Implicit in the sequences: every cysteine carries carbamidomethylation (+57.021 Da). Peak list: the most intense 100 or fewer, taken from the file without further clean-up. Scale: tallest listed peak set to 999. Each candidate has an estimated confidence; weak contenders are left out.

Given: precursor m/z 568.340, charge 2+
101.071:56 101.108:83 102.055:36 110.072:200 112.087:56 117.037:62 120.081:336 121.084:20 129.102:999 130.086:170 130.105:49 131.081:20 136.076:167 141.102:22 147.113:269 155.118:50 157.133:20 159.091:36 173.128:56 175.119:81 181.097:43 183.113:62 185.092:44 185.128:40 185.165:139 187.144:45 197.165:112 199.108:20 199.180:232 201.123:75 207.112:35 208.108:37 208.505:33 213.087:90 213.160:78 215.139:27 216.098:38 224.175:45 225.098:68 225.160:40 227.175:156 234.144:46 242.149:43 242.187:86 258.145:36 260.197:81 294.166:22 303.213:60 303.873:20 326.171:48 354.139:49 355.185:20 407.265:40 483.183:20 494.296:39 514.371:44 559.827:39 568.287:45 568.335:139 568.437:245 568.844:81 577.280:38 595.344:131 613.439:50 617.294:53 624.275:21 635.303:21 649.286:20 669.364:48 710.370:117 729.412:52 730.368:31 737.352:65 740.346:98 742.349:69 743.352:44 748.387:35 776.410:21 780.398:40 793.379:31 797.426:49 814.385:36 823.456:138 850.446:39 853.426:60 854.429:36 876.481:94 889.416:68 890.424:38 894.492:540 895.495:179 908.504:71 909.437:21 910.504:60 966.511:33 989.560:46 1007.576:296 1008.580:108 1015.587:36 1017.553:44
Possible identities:
1. KLALDTSFLK	high, 99%
Modifications: none; Cleavages seen: 9 of 9; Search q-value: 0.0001; Protein match: Leiomodin-3 (LMOD3, Q0VAK6); Position in protein: 220-229; Observed mass: 1134.665 Da; Order taken from the database: none
Fragment matches:
- a1, 101.108
- immonium F, 120.081
- immonium F M+1, 121.084
- y1-H2O, 129.102
- y1-NH3, 130.086
- y1-H2O M+1, 130.105
- y1, 147.113
- b2-H2O, 224.175
- b2-NH3, 225.160
- b2, 242.187
- y2, 260.197
- y3, 407.265
- y4, 494.296
- precursor-NH3++, 559.827
- precursor++, 568.335
- y5, 595.344
- y6, 710.370
- b7, 729.412
- y7, 823.456
- b8, 876.481
- y8, 894.492
- y8 M+1, 895.495
- b9, 989.560
- y9, 1007.576
- y9 M+1, 1008.580

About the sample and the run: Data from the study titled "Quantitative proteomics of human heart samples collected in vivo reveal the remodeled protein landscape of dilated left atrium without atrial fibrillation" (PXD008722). Organism: Homo sapiens. The sample: material: right atrium biopsy; clinical group: mitral valve regurgitation; fraction: 5. The protease used was trypsin. Instrument = Q Exactive; fragmentation = HCD.